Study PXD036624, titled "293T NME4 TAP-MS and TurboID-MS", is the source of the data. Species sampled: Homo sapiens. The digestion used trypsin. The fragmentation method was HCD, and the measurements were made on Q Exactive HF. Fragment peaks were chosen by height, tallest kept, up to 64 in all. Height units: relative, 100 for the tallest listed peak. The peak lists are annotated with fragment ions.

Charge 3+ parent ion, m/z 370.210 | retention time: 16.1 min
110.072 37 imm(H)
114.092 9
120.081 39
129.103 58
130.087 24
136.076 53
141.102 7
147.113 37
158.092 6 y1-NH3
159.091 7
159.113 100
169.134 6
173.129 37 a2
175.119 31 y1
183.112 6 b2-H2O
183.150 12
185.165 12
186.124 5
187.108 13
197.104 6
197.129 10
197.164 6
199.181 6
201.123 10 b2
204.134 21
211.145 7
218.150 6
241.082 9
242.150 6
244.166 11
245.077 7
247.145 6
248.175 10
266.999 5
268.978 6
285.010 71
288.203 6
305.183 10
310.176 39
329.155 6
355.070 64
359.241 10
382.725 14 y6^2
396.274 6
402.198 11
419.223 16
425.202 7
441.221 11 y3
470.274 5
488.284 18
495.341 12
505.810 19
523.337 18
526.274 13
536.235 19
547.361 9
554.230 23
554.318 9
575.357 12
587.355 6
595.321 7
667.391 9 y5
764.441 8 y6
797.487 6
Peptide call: SLGSPLLHER
Estimated confidence: 0.99
Alternative assignments: nothing close
Mods: none
Formula: C48H81N15O15
Calculated mass: 1107.6037 Da
Backbone bonds with an ion: 5 of 9
Protein match: TRAF family member-associated NF-kappa-B activator (TANK, Q92844)
Protein's organism: Homo sapiens